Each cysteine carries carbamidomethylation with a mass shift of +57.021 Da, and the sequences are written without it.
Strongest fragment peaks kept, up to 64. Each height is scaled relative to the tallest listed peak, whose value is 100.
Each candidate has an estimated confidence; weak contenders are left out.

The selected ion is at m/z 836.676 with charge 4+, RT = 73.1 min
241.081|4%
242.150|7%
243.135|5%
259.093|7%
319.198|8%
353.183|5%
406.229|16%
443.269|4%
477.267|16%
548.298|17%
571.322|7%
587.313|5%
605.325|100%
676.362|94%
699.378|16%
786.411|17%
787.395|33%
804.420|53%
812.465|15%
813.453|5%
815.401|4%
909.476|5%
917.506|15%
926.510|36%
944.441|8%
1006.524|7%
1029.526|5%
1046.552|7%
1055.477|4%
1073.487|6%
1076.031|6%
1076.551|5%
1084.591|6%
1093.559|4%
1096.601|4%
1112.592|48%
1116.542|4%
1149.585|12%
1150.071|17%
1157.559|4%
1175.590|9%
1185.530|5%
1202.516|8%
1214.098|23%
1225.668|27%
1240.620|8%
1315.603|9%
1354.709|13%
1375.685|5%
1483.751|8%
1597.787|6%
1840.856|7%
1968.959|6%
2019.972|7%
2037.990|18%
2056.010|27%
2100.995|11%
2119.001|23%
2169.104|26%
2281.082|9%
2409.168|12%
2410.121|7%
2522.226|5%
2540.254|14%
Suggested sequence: KSGGLQGALNWLEENQDKSLEELQAGAASTAK
Confidence: 99%
Mods: none
Molecular formula: C142H231N41O52
Calculated mass: 3342.6692 Da
Matched intensity: 89%
Bonds covered: 23 of 31
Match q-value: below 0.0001
From protein: Uncharacterized protein (SMACR_05524, A0A8S8ZZB1)
Precursor neutral mass: 3342.675 Da
Matched peaks:
605.325: y7
676.362: y8
804.420: y9
1112.592: b11
926.510: b10
787.395: y9-NH3
1225.668: b12
2056.010: b19
2169.104: b20
1214.098: b22(2+)
2119.001: y20
2037.990: b19-H2O
786.411: y9-H2O
548.298: y6
699.378: b8
406.229: y4
477.267: y5
812.465: b9
917.506: y10
2540.254: b23
1354.709: b13
1149.585: b21(2+)
2409.168: b22-H2O
2100.995: y20-H2O
2281.082: b21-NH3
1175.590: y12
1483.751: b14
319.198: y3
259.093: int EE
242.150: int LQ
1046.552: y11
1840.856: b17
2410.121: b22-NH3
571.322: b6
1597.787: b15
1968.959: b18
1076.031: b20-H2O(2+)
1084.591: a11
1029.526: y11-NH3
909.476: b10-NH3
243.135: int LE
587.313: y7-H2O
1076.551: b20-NH3(2+)
1375.685: y14
2522.226: b23-H2O
1116.542: y21(2+)
241.081: int EE-H2O
1157.559: y12-H2O
443.269: b5

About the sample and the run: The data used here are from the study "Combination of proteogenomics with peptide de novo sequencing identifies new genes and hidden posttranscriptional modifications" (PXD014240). The sample was obtained from Sordaria macrospora. Sample details: strain: R19027 (wild type); genotype: wild type; genome: PRJNA391581; material: mycelium; time: 7 days; medium: BMM liquid medium; method: trypsin digestion, pH 8. Proteolytic enzyme: trypsin.